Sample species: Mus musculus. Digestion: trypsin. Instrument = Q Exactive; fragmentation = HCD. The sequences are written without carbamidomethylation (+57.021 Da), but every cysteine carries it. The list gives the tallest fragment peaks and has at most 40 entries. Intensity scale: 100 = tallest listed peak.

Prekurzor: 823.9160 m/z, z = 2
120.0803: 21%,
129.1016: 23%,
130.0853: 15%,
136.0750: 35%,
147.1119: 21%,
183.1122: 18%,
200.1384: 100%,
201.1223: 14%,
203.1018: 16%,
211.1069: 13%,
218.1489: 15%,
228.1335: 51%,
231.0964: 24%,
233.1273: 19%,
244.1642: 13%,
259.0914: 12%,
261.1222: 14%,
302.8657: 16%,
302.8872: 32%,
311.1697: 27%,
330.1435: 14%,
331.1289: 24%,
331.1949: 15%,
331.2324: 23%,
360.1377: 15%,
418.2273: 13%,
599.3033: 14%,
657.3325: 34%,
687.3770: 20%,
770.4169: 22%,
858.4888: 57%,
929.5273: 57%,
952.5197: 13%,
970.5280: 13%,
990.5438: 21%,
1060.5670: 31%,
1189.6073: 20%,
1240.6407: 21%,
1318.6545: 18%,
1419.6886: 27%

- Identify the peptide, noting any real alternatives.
  NLTEEMAGLDEIIAK
Conf.: confident, 99%

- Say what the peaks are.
  129.10 = y1-H2O+, 130.09 = y1-NH3+, 147.11 = y1+, 200.14 = a2+, 201.12 = y2-NH3+, 203.10 = int(TE-CO), 211.11 = b2-NH3+, 218.15 = y2+, 228.13 = b2+, 231.10 = int(TE), 259.09 = int(EE), 311.17 = b3-H2O+, 331.23 = y3+, 360.14 = int(TEE), 858.49 = y8+, 929.53 = y9+, 1060.57 = y10+, 1189.61 = y11+, 1318.65 = y12+, 1419.69 = y13+

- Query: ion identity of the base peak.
  The annotation at m/z 200.1384 is a2+, which stands for the first 2 residues (NL), charge 1+, minus CO.